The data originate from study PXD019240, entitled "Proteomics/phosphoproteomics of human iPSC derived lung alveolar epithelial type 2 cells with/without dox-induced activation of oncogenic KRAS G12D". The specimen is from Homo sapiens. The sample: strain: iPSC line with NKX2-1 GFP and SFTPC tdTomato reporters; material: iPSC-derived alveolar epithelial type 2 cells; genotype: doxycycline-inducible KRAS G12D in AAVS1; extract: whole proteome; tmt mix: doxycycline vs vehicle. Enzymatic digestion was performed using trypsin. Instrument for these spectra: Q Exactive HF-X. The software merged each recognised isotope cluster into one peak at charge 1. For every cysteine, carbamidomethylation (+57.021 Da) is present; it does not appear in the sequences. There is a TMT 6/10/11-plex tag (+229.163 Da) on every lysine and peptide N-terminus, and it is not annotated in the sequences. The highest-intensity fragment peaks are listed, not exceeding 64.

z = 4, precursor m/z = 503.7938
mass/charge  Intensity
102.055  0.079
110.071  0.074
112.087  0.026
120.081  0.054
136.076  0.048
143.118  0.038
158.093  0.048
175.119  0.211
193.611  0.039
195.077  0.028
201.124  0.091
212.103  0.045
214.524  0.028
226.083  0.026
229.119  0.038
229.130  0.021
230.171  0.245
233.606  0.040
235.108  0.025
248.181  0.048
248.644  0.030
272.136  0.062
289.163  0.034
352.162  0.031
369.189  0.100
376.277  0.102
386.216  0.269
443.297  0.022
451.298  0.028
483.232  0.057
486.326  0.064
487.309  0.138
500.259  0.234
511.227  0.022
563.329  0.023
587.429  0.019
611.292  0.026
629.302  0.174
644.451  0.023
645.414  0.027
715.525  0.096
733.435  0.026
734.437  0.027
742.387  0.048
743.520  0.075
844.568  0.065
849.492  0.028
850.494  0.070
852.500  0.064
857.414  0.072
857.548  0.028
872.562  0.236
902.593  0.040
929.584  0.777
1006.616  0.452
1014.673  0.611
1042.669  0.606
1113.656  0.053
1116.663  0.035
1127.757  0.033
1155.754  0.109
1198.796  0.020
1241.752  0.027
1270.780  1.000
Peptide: KGVEGLIDIENPNR (prob. 99%)
Monoisotopic mass: 2011.1468 Da
Cleavages seen: 13 of 13
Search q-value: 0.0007
Protein: 28 kDa heat- and acid-stable phosphoprotein (PDAP1, Q13442)
Position in protein: 75-88
Neutral mass: 2011.146 Da
Ions assigned: 102.06 (Imm-E); 112.09 (Imm-R-17); 158.09 (y1-17); 175.12 (y1); 193.61 (y3^2); 201.12 (internal-VE-28); 212.10 (internal-NP); 229.12 (internal-VE); 230.17 (tag ion); 272.14 (y2-17); 289.16 (y2); 369.19 (y3-17); 386.22 (y3); 483.23 (y4-17); 500.26 (y4); 587.43 (b1); 611.29 (y5-18); 629.30 (y5); 644.45 (b2); 715.53 (a3); 742.39 (y6); 743.52 (b3); 844.57 (a4); 857.41 (y7); 872.56 (b4); 929.58 (b5); 1014.67 (a6); 1042.67 (b6); 1127.76 (a7); 1155.75 (b7); 1270.78 (b8)